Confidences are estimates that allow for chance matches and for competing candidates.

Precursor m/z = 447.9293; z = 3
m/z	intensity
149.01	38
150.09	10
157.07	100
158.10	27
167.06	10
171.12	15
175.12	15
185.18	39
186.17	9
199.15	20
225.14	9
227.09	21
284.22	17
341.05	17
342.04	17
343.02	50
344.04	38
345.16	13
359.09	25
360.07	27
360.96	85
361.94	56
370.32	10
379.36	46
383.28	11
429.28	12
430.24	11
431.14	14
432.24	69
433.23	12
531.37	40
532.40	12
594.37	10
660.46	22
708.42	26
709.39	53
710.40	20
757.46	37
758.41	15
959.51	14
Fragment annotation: {"175.12": "y1", "432.24": "y4", "531.37": "y5", "660.46": "y6", "757.46": "y7", "379.36": "y7²⁺", "959.51": "y9", "185.18": "b2", "284.22": "b3", "383.28": "b4", "342.04": "b7²⁺", "370.32": "y7-H2O²⁺", "167.06": "b2-H2O", "157.07": "a2 or y1-H2O", "433.23": "y4 13C", "532.40": "y5 13C", "758.41": "y7 13C"}
Leading candidate: AIVVTTPEVSAVR - very strong
Formula: C59H104N16O19
Calculated monoisotopic mass: 1340.7664 Da
Bond coverage: 8 of 12
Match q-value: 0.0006
Source protein: Septum site-determining protein MinD (Ccel_2558, B8I6C1)
Protein's organism: Ruminiclostridium cellulolyticum
Precursor neutral mass: 1340.766 Da
Stretches of unproven order: A1-I2, S10-V12

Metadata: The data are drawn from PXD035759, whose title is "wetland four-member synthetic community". Sample conditions: organism: Ruminiclostridium cellulolyticum + Desulfovibrio vulgaris + Methanospirillum hungatei + Methanosaeta concilii; strain: H10 + Hildenborough + JF-1 + GP6; material: cells (quad-culture cell pellet); medium: modified VM medium with 10 g/L cellulose. Cleaved with trypsin. Instrument and fragmentation method: LTQ Orbitrap Elite, HCD. Fragment masses are of low resolution, good to about 0.5 m/z.